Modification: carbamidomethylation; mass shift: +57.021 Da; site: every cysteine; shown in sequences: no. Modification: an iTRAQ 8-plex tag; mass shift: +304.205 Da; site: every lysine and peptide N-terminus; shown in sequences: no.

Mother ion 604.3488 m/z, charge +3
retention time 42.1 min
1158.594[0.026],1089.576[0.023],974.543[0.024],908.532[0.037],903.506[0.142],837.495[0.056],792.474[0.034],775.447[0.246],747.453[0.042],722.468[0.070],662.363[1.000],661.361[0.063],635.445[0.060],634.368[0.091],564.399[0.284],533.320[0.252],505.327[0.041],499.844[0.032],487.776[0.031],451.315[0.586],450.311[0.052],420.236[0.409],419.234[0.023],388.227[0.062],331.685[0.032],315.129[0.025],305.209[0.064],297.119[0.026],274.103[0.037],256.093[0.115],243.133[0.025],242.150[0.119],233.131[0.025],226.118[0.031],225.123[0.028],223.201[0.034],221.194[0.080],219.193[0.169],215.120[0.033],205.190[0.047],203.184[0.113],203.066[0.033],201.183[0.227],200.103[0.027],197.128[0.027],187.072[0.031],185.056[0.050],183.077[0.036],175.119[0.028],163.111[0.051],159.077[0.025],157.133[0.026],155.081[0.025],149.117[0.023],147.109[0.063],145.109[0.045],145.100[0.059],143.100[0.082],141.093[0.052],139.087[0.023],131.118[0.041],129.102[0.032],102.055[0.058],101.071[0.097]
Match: DLELQADSAIK, very strong, 99%
Modifications: only the fixed ones; Calculated monoisotopic mass: 1810.0298 Da; Mass error: -2.9 ppm; Residues whose order the peaks leave open: S8-A9
Fragment ions: 451.315 (y1) | 564.399 (y2) | 722.468 (y4) | 837.495 (y5) | 908.532 (y6) | 420.236 (b1) | 533.320 (b2) | 662.363 (b3) | 775.447 (b4) | 903.506 (b5) | 974.543 (b6) | 1089.576 (b7) | 1158.594 (b8-H2O) | 505.327 (a2) | 634.368 (a3) | 747.453 (a4) | 159.077 (int(SA)) | 185.056 (int(DS-H2O)) | 187.072 (int(AD)) | 200.103 (int(QA)) | 203.066 (int(DS)) | 225.123 (int(LE-H2O)) | 242.150 (int(LQ)) | 243.133 (int(LE)) | 256.093 (int(ADS-H2O)) | 274.103 (int(ADS)) | 315.129 (int(QAD)) | 101.071 (imm(Q)) | 102.055 (imm(E)) | 305.209 (cleaved tag)

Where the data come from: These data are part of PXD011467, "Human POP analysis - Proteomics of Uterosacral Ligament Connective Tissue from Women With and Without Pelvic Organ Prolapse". Sample origin: Homo sapiens. Conditions of this sample: material: uterosacral ligament connective tissue. Protease: trypsin. Mass spectrometer: Q Exactive.